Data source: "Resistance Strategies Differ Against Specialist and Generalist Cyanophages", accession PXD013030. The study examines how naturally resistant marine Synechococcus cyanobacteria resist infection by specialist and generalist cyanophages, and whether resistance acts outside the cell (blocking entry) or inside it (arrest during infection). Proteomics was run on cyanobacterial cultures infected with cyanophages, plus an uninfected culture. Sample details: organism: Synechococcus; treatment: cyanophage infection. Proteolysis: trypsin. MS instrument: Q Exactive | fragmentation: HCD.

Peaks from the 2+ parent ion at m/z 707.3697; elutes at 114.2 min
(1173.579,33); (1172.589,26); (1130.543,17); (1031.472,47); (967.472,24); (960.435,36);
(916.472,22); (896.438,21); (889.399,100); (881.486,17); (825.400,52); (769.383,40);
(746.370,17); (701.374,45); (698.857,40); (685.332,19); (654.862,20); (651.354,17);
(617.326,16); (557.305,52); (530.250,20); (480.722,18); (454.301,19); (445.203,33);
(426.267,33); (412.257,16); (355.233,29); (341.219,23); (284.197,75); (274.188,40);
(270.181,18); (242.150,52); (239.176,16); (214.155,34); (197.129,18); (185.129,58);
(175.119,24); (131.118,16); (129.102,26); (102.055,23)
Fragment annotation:
889.40 → y7
284.20 → b3
185.13 → b2
825.40 → y7-CH4SO
1031.47 → y9
698.86 → p-NH3++
960.44 → y8
445.20 → y7++
175.12 → y1
967.47 → y9-CH4SO
341.22 → int AVVA
896.44 → y8-CH4SO
530.25 → y4
454.30 → b5
270.18 → int AVV
480.72 → y8++
1130.54 → y10
First choice: LAVVAAPFDHM[Oxidation]AR
Confidence: 99%
Lower-ranked matches: none close
Mods: oxidation on M11; Calculated monoisotopic mass: 1412.7235 Da; Precursor error: +1.0 ppm; Cleavages seen: 7 of 12; Precursor neutral mass: 1412.725 Da
Further peaks fit a co-eluting peptide: QIEQGLEGLDANK, charge 2, m/z 707.86; its peaks: b2 242.15, y6 617.33, y7 746.37, y9 916.47, y11 1173.58